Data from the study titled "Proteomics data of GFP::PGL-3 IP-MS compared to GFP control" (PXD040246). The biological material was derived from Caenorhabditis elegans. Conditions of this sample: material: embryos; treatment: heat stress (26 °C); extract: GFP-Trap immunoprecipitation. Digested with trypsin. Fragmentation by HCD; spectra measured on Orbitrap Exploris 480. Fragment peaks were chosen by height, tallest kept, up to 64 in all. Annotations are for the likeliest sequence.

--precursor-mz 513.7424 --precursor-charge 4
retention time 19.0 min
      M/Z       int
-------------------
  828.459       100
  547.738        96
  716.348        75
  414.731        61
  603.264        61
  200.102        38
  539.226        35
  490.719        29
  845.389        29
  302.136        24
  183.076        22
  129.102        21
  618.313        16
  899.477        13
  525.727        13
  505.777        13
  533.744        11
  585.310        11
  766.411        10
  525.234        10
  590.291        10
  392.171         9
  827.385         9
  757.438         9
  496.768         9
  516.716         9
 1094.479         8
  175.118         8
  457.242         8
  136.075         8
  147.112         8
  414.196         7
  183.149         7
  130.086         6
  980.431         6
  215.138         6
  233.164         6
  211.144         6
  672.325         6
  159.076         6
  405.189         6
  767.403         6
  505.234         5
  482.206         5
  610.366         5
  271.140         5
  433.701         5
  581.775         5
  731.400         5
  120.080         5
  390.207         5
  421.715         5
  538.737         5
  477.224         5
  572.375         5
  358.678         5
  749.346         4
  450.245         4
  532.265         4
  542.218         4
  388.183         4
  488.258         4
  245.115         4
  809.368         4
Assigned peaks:
136.075: immonium Y
159.076: b2
175.118: y1
302.136: y6^2
358.678: y7^2
392.171: y3
405.189: b7^2
414.196: y8-H2O^2
433.701: b8^2
482.206: b9-NH3^2
490.719: b9^2
532.265: b5
538.737: b10-H2O^2
539.226: b10-NH3^2
547.738: b10^2
603.264: y6
716.348: y7
809.368: b7
827.385: y8-H2O
845.389: y8
980.431: b9
1094.479: b10
Peptide matches:
#1 TGVHHYNGNNIELGT[-18.0106]AC[+57.0215]GR: very likely, 85%
#2 none of these: long shot, 15%
Molecular formula: C85H130N30O28S
Calculated monoisotopic mass: 2050.9392 Da
Protein: Large ribosomal subunit protein eL30 (rpl-30, Q9XWS4)
Species: Caenorhabditis elegans
Neutral mass: 2050.940 Da
Stretches of unproven order: T1-G2, V3-H5, Y6-N7, G14-A16, C17-G18